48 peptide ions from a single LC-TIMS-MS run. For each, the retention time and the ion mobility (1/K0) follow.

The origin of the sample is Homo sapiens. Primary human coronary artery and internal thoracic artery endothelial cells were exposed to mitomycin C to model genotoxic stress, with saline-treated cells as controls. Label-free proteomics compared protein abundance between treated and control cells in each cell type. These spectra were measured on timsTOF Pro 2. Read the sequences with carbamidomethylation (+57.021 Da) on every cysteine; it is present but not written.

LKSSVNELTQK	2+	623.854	10.7	0.896
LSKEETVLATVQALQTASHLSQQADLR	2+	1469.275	53.9	1.530
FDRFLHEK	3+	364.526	11.1	0.708
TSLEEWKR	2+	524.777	13.3	0.869
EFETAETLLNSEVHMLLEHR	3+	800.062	60.3	1.023
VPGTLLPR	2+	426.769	23.1	0.775
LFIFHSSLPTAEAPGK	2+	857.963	40.9	1.077
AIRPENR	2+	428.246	5.5	0.792
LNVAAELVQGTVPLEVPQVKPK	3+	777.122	53.5	1.030
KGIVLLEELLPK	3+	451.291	56.2	0.766
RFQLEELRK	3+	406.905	16.7	0.713
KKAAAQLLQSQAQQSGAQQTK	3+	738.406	10.0	0.907
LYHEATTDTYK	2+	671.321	8.9	0.962
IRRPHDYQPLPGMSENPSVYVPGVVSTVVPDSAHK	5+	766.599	45.6	1.047
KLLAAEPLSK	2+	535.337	17.8	0.898
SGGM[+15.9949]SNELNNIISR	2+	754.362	25.7	1.011
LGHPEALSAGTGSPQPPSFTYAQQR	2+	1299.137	29.8	1.293
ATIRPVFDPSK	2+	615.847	20.9	0.941
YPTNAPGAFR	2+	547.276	16.7	0.858
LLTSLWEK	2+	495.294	37.5	0.832
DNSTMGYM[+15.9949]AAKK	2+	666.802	7.7	0.980
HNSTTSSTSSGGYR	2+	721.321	5.4	0.952
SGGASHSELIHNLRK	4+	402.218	9.4	0.684
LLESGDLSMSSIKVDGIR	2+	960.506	42.1	1.195
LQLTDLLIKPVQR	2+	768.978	50.9	1.080
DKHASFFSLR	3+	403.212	24.1	0.737
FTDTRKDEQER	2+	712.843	5.6	0.958
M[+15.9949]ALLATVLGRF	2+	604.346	59.1	0.915
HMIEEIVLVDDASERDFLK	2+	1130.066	48.8	1.344
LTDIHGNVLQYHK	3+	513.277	17.4	0.788
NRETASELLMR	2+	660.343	18.6	0.943
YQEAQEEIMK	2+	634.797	14.3	0.945
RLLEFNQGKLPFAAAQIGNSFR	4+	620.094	50.3	0.946
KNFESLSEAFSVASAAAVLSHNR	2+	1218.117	52.8	1.340
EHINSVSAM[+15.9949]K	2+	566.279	6.7	0.876
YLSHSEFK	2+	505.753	9.5	0.865
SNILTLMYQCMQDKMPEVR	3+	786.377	59.6	0.951
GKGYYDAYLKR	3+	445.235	13.4	0.733
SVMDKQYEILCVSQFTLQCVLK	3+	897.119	60.4	1.105
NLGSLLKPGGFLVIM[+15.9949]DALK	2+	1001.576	59.6	1.230
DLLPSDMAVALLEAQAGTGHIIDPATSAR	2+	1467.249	61.6	1.529
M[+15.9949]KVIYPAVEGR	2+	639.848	15.5	0.940
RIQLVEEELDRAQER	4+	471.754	24.9	0.748
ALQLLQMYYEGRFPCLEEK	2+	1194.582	55.6	1.323
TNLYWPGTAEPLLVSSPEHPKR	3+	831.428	44.0	1.068
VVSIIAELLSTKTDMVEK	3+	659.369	59.5	0.910
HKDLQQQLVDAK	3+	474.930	12.2	0.787
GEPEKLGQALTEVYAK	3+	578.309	32.1	0.791